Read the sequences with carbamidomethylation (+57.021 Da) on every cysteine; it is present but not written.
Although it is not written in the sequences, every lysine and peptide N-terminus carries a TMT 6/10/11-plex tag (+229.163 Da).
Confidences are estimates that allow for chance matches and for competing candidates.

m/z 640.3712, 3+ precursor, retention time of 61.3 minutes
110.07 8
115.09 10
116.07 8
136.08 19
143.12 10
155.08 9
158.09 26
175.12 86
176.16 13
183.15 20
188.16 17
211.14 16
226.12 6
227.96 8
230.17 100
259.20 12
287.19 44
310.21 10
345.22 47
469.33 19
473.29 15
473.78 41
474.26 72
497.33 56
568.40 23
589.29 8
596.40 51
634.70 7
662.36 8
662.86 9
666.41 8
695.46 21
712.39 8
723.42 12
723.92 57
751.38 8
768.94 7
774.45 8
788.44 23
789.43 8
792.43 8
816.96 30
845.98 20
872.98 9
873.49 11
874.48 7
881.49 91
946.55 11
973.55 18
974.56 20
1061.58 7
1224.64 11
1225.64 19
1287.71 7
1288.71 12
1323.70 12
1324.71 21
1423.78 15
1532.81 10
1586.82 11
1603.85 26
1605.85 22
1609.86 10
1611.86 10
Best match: GPLVVYDKDEGLR
Confidence: confident
Close rivals: none
Mods: only the fixed ones
Error: -0.6 ppm
Bond coverage: 10 of 12
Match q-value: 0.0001
Precursor neutral mass: 1918.092 Da
Peak assignments:
y1: 175.12
y3: 345.22
y4: 474.26
y5: 589.29
y6: 946.55
y6^2+: 473.78
y7: 1061.58
y8: 1224.64
y9: 1323.70
y9^2+: 662.36
y12^2+: 816.96
b1: 287.19
b3: 497.33
b4: 596.40
b5: 695.46
b7: 973.55
b9^2+: 723.42
y1-17: 158.09
a1: 259.20
a3: 469.33
a4: 568.40
int PL-28: 183.15
int PL: 211.14
int PLV: 310.21
int DK: 473.29
int YDKD: 751.38
immonium Y: 136.08
intact tag: 230.17
y9^2+ isotope: 662.86
b7 isotope: 974.56

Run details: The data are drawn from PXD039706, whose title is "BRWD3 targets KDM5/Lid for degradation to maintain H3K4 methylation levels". The sample was obtained from Drosophila melanogaster. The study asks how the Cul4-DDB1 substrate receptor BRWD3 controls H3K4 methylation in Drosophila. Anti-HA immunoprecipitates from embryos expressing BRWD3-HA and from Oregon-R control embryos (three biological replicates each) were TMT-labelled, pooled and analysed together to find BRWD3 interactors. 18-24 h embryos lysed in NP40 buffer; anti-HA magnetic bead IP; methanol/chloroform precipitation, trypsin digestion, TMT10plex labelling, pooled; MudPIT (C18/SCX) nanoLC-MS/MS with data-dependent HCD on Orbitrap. Sample conditions: material: embryos; time: 18-24 h after egg laying; extract: anti-HA immunoprecipitation; mixed conditions: BRWD3-HA IP and Oregon-R control IP, 3 replicates each. Digestion: trypsin. Fragmentation was carried out by HCD, with Orbitrap Fusion as the instrument.